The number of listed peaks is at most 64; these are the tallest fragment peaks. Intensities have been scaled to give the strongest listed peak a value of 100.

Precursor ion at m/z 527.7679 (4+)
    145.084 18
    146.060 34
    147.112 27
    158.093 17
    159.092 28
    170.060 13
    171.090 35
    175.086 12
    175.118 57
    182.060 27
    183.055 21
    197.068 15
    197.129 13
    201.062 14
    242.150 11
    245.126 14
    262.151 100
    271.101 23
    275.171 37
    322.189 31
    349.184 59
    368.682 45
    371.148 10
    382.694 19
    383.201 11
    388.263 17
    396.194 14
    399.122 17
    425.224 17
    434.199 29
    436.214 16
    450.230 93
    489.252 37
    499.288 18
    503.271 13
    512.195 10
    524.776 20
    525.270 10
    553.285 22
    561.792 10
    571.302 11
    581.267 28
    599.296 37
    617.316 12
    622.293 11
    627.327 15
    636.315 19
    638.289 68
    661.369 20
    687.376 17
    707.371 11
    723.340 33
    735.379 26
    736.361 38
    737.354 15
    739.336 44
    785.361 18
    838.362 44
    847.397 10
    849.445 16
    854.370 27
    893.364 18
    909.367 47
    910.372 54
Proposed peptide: LMETIPMIPSASTSRGSSSR - 0.90
Modified residues: none; Chemical formula: C86H150N26O31S2; Monoisotopic mass: 2107.0402 Da; Error: +1.1 ppm; Matched intensity: 21%; Cleavages seen: 5 of 19; From protein: Protein shisa-2 homolog (Shisa2, Q8QZV2); Residues: 160-179; Taxon: Mus musculus
Peak assignments:
    145.084 18 none
    146.060 34 none
    147.112 27 none
    158.093 17 y1-17
    159.092 28 none
    170.060 13 none
    171.090 35 none
    175.086 12 none
    175.118 57 y1
    182.060 27 none
    183.055 21 none
    197.068 15 none
    197.129 13 none
    201.062 14 none
    242.150 11 none
    245.126 14 y2-17
    262.151 100 y2
    271.101 23 none
    275.171 37 none
    322.189 31 none
    349.184 59 y3
    368.682 45 y7(2+)
    371.148 10 none
    382.694 19 none
    383.201 11 none
    388.263 17 none
    396.194 14 none
    399.122 17 none
    425.224 17 none
    434.199 29 none
    436.214 16 y4
    450.230 93 none
    489.252 37 none
    499.288 18 none
    503.271 13 none
    512.195 10 none
    524.776 20 none
    525.270 10 none
    553.285 22 none
    561.792 10 none
    571.302 11 none
    581.267 28 none
    599.296 37 none
    617.316 12 none
    622.293 11 none
    627.327 15 none
    636.315 19 none
    638.289 68 none
    661.369 20 none
    687.376 17 none
    707.371 11 none
    723.340 33 none
    735.379 26 none
    736.361 38 y7
    737.354 15 none
    739.336 44 none
    785.361 18 none
    838.362 44 none
    847.397 10 none
    849.445 16 none
    854.370 27 none
    893.364 18 none
    909.367 47 none
    910.372 54 none

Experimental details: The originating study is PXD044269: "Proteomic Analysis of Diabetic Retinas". Source organism: Mus musculus. Experimental condition: strain: C57BL/6J; material: retina; extract: global proteome (no glycan enrichment). The protease here was trypsin. Fragmentation was carried out by HCD, with LTQ Orbitrap Velos as the instrument.